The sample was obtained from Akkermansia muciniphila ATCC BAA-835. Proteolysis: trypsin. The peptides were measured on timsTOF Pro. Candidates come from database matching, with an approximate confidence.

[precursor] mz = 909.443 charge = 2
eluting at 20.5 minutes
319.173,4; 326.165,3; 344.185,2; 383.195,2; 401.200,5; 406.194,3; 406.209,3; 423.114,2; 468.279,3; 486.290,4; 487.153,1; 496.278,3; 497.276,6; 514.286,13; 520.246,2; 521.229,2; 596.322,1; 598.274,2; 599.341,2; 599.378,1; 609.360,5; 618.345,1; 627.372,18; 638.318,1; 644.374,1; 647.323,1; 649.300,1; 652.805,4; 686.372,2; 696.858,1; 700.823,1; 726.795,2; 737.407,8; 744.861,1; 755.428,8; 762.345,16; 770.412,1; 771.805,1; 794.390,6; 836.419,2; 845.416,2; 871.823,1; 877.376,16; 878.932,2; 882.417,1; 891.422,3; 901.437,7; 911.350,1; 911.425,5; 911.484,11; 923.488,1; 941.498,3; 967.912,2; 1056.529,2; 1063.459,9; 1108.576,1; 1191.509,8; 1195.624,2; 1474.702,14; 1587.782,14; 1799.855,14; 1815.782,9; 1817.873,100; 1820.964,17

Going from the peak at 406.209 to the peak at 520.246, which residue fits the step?
A difference of 114.037 is observed; it matches asparagine (N), residue mass 114.043.

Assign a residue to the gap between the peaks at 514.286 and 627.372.
The peaks are 113.086 apart, matching leucine or isoleucine (L/I) with residue mass 113.084.

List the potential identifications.
ETLGLLQWN[Deamidated]GGGANSSGR (99%)

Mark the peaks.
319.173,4 y3; 326.165,3 b3-H2O; 344.185,2 b3; 383.195,2 b4-H2O; 401.200,5 b4; 406.194,3 ?; 406.209,3 y4; 423.114,2 ?; 468.279,3 ?; 486.290,4 a5; 487.153,1 ?; 496.278,3 b5-H2O; 497.276,6 ?; 514.286,13 b5; 520.246,2 y5; 521.229,2 ?; 596.322,1 ?; 598.274,2 ?; 599.341,2 ?; 599.378,1 a6; 609.360,5 b6-H2O; 618.345,1 ?; 627.372,18 b6; 638.318,1 ?; 644.374,1 ?; 647.323,1 ?; 649.300,1 ?; 652.805,4 y13^2+; 686.372,2 ?; 696.858,1 ?; 700.823,1 y14-NH3^2+; 726.795,2 ?; 737.407,8 b7-H2O; 744.861,1 ?; 755.428,8 b7; 762.345,16 y9; 770.412,1 ?; 771.805,1 ?; 794.390,6 y16^2+; 836.419,2 y17-NH3^2+; 845.416,2 ?; 871.823,1 ?; 877.376,16 y10; 878.932,2 ?; 882.417,1 ?; 891.422,3 ?; 901.437,7 ?; 911.350,1 ?; 911.425,5 ?; 911.484,11 ?; 923.488,1 b8-H2O; 941.498,3 b8; 967.912,2 ?; 1056.529,2 b9; 1063.459,9 y11; 1108.576,1 ?; 1191.509,8 y12; 1195.624,2 ?; 1474.702,14 y15; 1587.782,14 y16; 1799.855,14 ?; 1815.782,9 ?; 1817.873,100 parent; 1820.964,17 ?

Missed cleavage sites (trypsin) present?
No site was missed.